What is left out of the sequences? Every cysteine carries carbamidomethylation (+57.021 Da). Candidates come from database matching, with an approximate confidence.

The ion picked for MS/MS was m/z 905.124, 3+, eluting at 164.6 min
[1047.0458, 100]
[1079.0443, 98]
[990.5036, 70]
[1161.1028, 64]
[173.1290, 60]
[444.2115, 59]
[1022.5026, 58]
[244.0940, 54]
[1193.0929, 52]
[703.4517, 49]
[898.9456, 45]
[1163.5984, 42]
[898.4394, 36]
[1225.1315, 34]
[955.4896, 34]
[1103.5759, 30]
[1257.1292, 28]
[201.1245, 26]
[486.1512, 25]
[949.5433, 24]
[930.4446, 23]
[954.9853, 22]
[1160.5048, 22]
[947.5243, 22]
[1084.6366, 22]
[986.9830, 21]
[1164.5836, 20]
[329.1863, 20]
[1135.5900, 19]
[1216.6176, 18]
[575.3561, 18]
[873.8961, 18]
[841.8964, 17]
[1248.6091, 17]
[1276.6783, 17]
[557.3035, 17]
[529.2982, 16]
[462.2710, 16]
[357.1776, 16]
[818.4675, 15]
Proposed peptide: SLQDIIAILGM[+15.9949]DELSEEDKLTVSR and a sodium ion in place of a proton (+21.982 Da), position not fixed by the fragments (highly likely)
Annotated peaks:
a2: 173.1290
b2: 201.1245
int. QD: 244.0940
b3: 329.1863
int. LQD: 357.1776
b4: 444.2115
y4: 462.2710
a5: 529.2982
b5: 557.3035
y5: 575.3561
y6: 703.4517
y7: 818.4675
y15-CH4SO 2+: 841.8964
y15 2+: 873.8961
y16-CH4SO 2+: 898.4394
y16-CH4SO 2+ isotope: 898.9456
y16 2+: 930.4446
y8: 947.5243
y17-CH4SO 2+: 954.9853
y17-CH4SO 2+ isotope: 955.4896
y17 2+: 986.9830
y18-CH4SO 2+: 990.5036
y18 2+: 1022.5026
y19-CH4SO 2+: 1047.0458
y19 2+: 1079.0443
y20 2+: 1135.5900
y21-CH4SO 2+: 1161.1028
y10: 1163.5984
y21 2+: 1193.0929
y22-CH4SO 2+: 1225.1315
y22-NH3 2+: 1248.6091
y22 2+: 1257.1292
y11: 1276.6783

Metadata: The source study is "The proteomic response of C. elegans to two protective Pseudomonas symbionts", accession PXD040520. This one is from Caenorhabditis elegans. Enzyme: trypsin. MS instrument: Orbitrap Fusion Lumos | fragmentation: HCD.